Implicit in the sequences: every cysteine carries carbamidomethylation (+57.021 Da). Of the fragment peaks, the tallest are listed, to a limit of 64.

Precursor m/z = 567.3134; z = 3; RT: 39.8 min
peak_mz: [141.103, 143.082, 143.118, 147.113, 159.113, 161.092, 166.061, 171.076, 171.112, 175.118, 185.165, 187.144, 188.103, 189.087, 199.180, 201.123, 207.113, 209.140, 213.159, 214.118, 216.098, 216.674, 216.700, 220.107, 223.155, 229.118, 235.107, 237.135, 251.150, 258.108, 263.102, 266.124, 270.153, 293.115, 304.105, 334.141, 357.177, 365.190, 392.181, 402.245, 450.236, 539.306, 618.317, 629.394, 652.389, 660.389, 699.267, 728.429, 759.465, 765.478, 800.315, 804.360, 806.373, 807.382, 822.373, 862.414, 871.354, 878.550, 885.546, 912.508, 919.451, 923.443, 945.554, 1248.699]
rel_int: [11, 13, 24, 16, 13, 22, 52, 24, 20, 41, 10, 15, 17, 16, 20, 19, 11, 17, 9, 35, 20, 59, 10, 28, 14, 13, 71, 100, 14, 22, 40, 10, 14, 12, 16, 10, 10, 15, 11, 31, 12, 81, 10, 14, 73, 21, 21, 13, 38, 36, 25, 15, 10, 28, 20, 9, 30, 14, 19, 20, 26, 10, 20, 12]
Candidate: VHQSPDGTLLIHNLR (prob. 99%)
Chemical formula: C74H122N24O22; Calculated mass: 1698.9166 Da; Error: +1.1 ppm; Bond coverage: 9 of 14; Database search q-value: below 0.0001; From protein: Papilin (PAPLN, A0AAA9RVQ1); Protein positions: 1209-1223; Taxon: Bos taurus; Neutral mass: 1698.918 Da
Annotation: [(175.12, "y1"), (402.25, "y3"), (539.31, "y4"), (270.15, "y4²⁺"), (652.39, "y5"), (765.48, "y6"), (878.55, "y7"), (1248.70, "y11"), (237.14, "b2"), (365.19, "b3"), (822.37, "b8"), (804.36, "b8-H2O"), (209.14, "a2")]

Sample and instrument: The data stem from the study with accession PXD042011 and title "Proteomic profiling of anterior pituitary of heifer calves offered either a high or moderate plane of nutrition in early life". The material is from Bos taurus. Proteolytic enzyme: trypsin. Instrument: Q Exactive HF; fragmentation: HCD.